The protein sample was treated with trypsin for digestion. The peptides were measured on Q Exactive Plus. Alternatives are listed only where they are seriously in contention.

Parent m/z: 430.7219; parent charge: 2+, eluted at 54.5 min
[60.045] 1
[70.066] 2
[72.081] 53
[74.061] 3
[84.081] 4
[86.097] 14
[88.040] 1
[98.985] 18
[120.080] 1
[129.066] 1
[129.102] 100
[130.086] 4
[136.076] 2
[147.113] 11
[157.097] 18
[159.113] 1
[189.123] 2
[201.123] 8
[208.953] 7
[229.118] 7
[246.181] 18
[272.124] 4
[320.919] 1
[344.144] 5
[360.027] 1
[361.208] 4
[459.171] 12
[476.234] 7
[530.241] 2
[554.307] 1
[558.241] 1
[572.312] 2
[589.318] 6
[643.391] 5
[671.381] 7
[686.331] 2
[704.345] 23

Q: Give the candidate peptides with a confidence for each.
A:
1. GVDLN[Deamidated]DVK [high]

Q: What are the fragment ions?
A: 72.081 Imm-V; 84.081 Imm-K-NH3; 86.097 Imm-L/I; 88.040 Imm-D; 129.102 a(2); 130.086 y(1)-NH3; 147.113 y(1); 157.097 b(2); 201.123 internal DL-CO; 229.118 internal DL; 246.181 y(2); 272.124 b(3); 344.144 internal DLN[Deamidated]; 361.208 y(3); 459.171 internal DLN[Deamidated]D; 476.234 y(4); 589.318 y(5); 686.331 y(6)-H2O; 704.345 y(6)

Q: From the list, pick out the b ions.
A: b2 and b3.

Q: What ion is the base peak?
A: Peak m/z 129.102 -> a(2): the first 2 residues (GV), charge 1+, minus CO.

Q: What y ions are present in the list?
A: y1, y2, y3, y4, y5 and y6.